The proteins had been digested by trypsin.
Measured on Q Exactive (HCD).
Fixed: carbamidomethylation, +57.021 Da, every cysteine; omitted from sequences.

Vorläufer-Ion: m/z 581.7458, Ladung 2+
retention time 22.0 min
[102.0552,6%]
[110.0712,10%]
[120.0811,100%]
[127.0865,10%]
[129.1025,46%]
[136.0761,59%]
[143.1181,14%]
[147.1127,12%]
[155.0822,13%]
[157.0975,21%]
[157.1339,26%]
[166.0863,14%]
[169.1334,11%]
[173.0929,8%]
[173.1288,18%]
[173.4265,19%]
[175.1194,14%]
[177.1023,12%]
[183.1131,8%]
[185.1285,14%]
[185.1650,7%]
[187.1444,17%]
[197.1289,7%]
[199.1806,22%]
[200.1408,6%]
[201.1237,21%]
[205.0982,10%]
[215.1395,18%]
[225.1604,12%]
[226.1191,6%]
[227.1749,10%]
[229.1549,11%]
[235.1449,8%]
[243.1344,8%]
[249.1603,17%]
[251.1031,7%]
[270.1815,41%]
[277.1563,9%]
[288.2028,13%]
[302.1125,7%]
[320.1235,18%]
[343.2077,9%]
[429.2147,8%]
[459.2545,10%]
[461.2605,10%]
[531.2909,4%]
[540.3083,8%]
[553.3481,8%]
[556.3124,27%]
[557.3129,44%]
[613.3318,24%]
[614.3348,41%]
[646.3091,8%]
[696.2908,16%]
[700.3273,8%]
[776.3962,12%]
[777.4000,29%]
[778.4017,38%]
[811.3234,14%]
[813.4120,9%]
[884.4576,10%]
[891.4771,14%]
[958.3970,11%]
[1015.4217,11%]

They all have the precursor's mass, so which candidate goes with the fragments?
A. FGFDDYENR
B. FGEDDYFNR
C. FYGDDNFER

FGFDDYENR, option A.

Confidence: very strong, 99%
Interpreted peaks: 120.0811: immonium F; 136.0761: immonium Y; 320.1235: internal GFD; 696.2908: y5; 811.3234: y6; 175.1194: y1; 177.1023: a2; 1015.4217: y8; 958.3970: y7; 205.0982: b2; 102.0552: immonium E